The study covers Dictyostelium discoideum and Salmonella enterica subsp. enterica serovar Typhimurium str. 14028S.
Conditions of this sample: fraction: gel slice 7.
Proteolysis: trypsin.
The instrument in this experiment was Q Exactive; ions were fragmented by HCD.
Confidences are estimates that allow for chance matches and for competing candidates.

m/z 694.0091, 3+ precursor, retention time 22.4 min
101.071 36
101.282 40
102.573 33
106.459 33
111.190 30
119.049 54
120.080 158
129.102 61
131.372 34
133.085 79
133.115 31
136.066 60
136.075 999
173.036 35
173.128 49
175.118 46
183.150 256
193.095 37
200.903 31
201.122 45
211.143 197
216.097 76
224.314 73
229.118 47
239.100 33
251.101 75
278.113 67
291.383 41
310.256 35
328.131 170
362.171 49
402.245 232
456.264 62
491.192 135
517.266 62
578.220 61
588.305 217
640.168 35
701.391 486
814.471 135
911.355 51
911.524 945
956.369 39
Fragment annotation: 175.12 -> y1 +R; 402.25 -> y4 +GGI; 517.27 -> y5 +D; 588.31 -> y6 +A; 701.39 -> y7 +I; 814.47 -> y8 +I; 911.52 -> y9 +P; 456.26 -> y9(2+); 328.13 -> b3 +C(+39.99)AL; 491.19 -> b4 +Y; 578.22 -> b5 +S; 956.37 -> b8 +SQY; 183.15 -> internal-PI-CO; 211.14 -> internal-PI; 216.10 -> internal-SQ; 251.10 -> internal-YS; 278.11 -> internal-YN; 101.07 -> imm Q; 136.08 -> imm Y
Suggested sequence: C(+39.99)ALYSSQYNVPIIADGGIR - 70%
Observed mass: 2079.005 Da